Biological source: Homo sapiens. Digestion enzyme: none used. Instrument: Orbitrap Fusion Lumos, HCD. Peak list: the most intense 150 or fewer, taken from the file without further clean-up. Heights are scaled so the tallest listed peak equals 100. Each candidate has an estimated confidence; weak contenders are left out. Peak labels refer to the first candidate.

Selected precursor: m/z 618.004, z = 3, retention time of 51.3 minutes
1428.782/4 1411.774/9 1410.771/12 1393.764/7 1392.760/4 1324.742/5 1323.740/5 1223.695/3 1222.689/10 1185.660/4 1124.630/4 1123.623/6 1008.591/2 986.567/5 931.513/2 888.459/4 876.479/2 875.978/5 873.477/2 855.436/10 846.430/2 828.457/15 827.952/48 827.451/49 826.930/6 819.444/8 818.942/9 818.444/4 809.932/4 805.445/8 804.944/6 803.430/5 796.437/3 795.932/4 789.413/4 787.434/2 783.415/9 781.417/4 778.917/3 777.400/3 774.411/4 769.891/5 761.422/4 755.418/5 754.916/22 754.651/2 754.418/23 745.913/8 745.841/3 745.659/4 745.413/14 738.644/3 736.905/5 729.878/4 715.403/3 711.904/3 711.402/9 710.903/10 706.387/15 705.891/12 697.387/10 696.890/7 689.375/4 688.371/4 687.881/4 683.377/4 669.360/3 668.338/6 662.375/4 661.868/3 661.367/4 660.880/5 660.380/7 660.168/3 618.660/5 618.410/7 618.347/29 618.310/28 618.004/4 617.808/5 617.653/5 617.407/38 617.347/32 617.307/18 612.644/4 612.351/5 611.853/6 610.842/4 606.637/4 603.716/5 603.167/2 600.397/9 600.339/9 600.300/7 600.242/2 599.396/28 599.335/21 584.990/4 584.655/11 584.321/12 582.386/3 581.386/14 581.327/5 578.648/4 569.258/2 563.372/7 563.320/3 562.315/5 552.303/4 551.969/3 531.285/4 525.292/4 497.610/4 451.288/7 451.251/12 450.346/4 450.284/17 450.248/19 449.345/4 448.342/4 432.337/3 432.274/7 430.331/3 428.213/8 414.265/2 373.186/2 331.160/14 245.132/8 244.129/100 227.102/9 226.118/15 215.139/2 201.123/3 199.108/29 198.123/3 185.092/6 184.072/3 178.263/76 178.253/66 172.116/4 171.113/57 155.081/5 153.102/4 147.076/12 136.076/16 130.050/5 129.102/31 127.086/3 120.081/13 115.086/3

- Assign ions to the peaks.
  147.076 [y(1)+], 244.129 [y(2)+], 331.160 [y(3)+], 531.285 [y(5)+], 668.338 [y(6)+], 781.417 [y(7)+], 1008.591 [y(9)+], 1428.782 [y(13)+], 778.917 [y(14)++], 827.451 [y(15)++], 551.969 [y(15)+++], 875.978 [y(16)++], 199.108 [b(2)+], 661.367 [b(12)++], 710.903 [b(13)++], 761.422 [b(14)++], 804.944 [b(15)++], 130.050 [y(1)-NH3+], 226.118 [y(2)-H2O+], 227.102 [y(2)-NH3+], 1410.771 [y(13)-H2O+], 705.891 [y(13)-H2O++], 706.387 [y(13)-NH3++], 818.444 [y(15)-H2O++], 818.942 [y(15)-NH3++], 584.321 [b(11)-NH3++], 795.932 [b(15)-H2O++], 171.113 [a(2)+], 618.004 [precursor+++], 373.186 [internal-PQF], 120.081 [immonium F], 172.116 [a(2)+ iso1], 245.132 [y(2)+ iso1], 552.303 [y(15)+++ iso1], 661.868 [b(12)++ iso1], 662.375 [b(12)++ iso2], 711.402 [b(13)++ iso1], 711.904 [b(13)++ iso2], 796.437 [b(15)-H2O++ iso1], 805.445 [b(15)++ iso1], 819.444 [y(15)-NH3++ iso1], 827.952 [y(15)++ iso1], 828.457 [y(15)++ iso2], 876.479 [y(16)++ iso1], 1411.774 [y(13)-H2O+ iso1]

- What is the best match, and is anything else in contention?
  TPPQFSSVKVIHVTSPQ
Estimated probability: 0.99
Next best: n/a